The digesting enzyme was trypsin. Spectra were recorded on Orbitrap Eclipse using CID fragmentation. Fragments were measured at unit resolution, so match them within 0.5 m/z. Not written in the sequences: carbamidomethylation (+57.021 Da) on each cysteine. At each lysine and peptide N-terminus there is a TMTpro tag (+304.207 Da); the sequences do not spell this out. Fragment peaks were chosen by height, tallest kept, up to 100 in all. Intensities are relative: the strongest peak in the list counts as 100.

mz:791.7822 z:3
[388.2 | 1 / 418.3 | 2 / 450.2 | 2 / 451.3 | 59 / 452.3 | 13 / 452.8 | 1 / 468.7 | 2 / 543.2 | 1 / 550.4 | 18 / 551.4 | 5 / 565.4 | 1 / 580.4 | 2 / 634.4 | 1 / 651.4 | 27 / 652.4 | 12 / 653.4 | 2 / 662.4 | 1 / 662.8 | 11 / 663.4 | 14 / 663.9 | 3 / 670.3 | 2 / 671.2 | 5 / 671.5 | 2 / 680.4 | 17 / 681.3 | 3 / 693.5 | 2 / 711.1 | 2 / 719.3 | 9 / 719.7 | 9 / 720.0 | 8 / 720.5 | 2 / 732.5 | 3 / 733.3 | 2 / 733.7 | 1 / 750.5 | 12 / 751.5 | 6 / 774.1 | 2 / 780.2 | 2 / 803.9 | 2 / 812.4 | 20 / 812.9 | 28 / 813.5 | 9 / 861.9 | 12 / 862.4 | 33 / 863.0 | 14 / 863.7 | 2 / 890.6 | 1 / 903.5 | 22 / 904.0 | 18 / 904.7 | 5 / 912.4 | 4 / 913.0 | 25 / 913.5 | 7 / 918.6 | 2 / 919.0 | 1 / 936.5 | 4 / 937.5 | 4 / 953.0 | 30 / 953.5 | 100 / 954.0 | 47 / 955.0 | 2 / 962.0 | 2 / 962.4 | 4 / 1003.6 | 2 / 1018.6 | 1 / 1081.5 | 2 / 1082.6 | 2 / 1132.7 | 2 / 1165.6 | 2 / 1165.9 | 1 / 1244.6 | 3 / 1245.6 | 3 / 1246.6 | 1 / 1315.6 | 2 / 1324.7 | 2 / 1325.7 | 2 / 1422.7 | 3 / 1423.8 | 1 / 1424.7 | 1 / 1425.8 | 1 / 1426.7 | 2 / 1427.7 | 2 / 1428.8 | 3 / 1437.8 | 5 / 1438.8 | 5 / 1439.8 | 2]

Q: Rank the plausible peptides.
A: VVGATDAYNELWVTVK, 99%

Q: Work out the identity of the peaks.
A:
| m/z | ion |
|---|---|
| 953.5 | b15-H2O++ |
| 451.3 | y1+ |
| 862.4 | b13++ |
| 651.4 | y3+ |
| 913.0 | b14++ |
| 903.5 | b14-H2O++ |
| 812.4 | b12++ |
| 550.4 | y2+ |
| 863.0 | y12-H2O++ |
| 452.3 | y1+ 13C |
| 750.5 | y4+ |
| 652.4 | y3+ 13C |
| 662.8 | b10++ |
| 719.3 | b11++ |
| 751.5 | y4+ 13C |
| 1438.8 | y9-NH3+ |
| 551.4 | y2+ 13C |
| 1437.8 | b11+ |
| 936.5 | y5+ |
| 1439.8 | y9-NH3+ 13C |